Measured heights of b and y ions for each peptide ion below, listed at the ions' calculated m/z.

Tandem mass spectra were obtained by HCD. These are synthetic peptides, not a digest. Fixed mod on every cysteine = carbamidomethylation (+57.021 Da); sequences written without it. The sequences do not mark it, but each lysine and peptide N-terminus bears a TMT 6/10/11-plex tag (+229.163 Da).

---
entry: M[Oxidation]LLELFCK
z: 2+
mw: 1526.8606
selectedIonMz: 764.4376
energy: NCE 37
mz: [376.276,377.206,490.290,536.306,603.374,683.375,796.459,845.500,925.501,992.569,1038.586,1151.670]
intensity: [659,480,220,939,150,999,789,120,639,50,470,380]
assignment: ["y1","b1","b2","y2","b3","y3","y4","b5","y5","b6","y6","y7"]

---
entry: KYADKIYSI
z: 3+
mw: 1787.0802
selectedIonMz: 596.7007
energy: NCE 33
mz: [132.102,219.134,294.218,375.749,382.197,411.268,468.781,647.410,703.952,785.484,829.000,852.539,967.566,1038.603,1201.667]
intensity: [27,110,192,151,27,192,999,151,151,96,55,342,82,68,41]
assignment: ["y1","y2","b1^2","b2^2","y3","b3^2","b4^2","b5^2","b6^2","b7^2","b8^2","y5","y6","y7","y8"]

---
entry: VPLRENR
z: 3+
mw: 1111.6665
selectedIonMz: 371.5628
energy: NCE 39
mz: [175.119,289.162,329.239,348.242,392.725,412.763,418.204,426.291,469.785,539.375,784.442]
intensity: [789,230,999,70,410,40,150,30,60,60,50]
assignment: ["y1","y2","b1","b4^2","y6^2","b5^2","y3","b2","b6^2","b3","y6"]

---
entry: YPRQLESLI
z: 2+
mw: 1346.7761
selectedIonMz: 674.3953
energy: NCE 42
mz: [132.102,245.186,332.218,387.727,393.234,444.269,478.282,490.286,508.790,552.306,608.848,646.387,774.446,887.530,955.557,1016.573,1103.605]
intensity: [180,180,60,170,999,130,160,40,689,480,110,240,40,40,460,110,70]
assignment: ["y1","y2","y3","b4^2","b1","b5^2","y8^2","b2","b6^2","b7^2","b8^2","b3","b4","b5","y8","b6","b7"]

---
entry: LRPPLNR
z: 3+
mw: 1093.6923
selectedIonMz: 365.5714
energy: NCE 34
mz: [175.119,250.153,250.181,289.162,298.679,298.708,343.254,347.234,376.730,402.246,403.776,460.798,499.299,596.352]
intensity: [599,200,788,344,544,189,433,89,133,433,200,389,999,588]
assignment: ["y1","y4^2","b2^2","y2","y5^2","b3^2","b1","b4^2","y6^2","y3","b5^2","b6^2","y4","y5"]

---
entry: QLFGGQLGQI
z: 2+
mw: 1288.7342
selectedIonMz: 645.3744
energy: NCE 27
mz: [132.102,260.160,317.182,358.229,430.266,471.313,618.381,675.403,732.424,860.483,973.567,1030.588,1158.647]
intensity: [20,110,110,30,60,110,260,100,100,999,430,320,40]
assignment: ["y1","y2","y3","b1","y4","b2","b3","b4","b5","b6","b7","b8","b9"]

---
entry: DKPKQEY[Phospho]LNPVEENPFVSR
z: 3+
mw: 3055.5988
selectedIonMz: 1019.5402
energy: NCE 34
mz: [175.119,262.151,345.197,351.731,361.219,578.886,587.299,605.341,642.916,702.455,707.437,719.383,828.952,848.426,885.494,942.515,977.469,991.042,1040.576,1076.537,1105.097,1169.619,1173.590,1178.083,1226.640,1287.633,1400.717]
intensity: [350,250,839,120,80,350,90,629,330,470,749,619,360,390,320,999,330,60,110,100,60,70,669,160,120,180,60]
assignment: ["y1","y2","b1","b2^2","y3","b4^2","y10^2","y5","b5^2","b2","b6^2","y6","b7^2","y7","b8^2","b9^2","y8","b10^2","b11^2","y9","b12^2","b13^2","y10","y17^2","b14^2","y11","y12"]

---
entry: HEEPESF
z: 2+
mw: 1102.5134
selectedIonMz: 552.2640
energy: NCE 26
mz: [166.086,253.118,361.687,367.229,426.208,469.724,479.214,496.272,608.256,625.314,722.367,851.410,938.442]
intensity: [130,290,200,60,350,270,250,120,10,999,10,450,110]
assignment: ["y1","y2","b4^2","b1","b5^2","b6^2","y4","b2","y5","b3","b4","b5","b6"]

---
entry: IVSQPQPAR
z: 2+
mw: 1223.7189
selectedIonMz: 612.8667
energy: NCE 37
mz: [175.119,246.156,343.209,343.254,442.323,471.267,529.355,568.320,657.413,696.379,754.466,783.411,882.479,1050.615]
intensity: [559,30,160,629,330,20,260,340,869,70,40,400,999,130]
assignment: ["y1","y2","y3","b1","b2","y4","b3","y5","b4","y6","b5","y7","y8","b8"]

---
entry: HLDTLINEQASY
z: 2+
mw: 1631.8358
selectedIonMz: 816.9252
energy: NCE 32
mz: [182.081,269.113,340.150,367.229,461.782,468.209,480.313,518.803,583.324,595.340,647.354,682.872,696.388,809.472,922.556,1036.599,1165.641,1293.700,1364.737]
intensity: [100,90,20,70,110,20,70,230,360,200,70,100,350,999,769,290,260,100,20]
assignment: ["y1","y2","y3","b1","b6^2","y4","b2","b7^2","b8^2","b3","b9^2","b10^2","b4","b5","b6","b7","b8","b9","b10"]

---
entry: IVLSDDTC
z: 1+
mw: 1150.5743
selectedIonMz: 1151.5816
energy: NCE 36
mz: [179.048,280.096,343.254,442.323,555.407,642.439,757.466,872.493,973.540]
intensity: [40,40,999,839,290,80,150,180,20]
assignment: ["y1","y2","b1","b2","b3","b4","b5","b6","b7"]